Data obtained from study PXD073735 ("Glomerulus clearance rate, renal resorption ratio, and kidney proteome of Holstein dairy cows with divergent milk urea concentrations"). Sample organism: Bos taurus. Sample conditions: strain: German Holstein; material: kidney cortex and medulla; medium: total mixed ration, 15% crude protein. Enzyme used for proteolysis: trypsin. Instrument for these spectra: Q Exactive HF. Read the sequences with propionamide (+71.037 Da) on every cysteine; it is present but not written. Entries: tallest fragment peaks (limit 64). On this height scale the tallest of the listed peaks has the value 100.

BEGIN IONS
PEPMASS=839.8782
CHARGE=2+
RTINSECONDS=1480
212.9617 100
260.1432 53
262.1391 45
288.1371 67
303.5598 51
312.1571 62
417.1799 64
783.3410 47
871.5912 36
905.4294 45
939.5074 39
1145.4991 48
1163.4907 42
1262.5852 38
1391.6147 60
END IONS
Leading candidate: LCEVEEGDKEDVDK
Est. probability: 0.90
Other possibilities: none close
Formula: C68H111N17O30S
Error: +0.9 ppm
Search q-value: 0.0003
Marked peaks: {"288.1371": "b2", "417.1799": "b3", "1391.6147": "y12", "260.1432": "a2", "1145.4991": "y10-H2O", "783.3410": "y13²⁺", "905.4294": "y8", "262.1391": "y2", "1163.4907": "y10", "1262.5852": "y11"}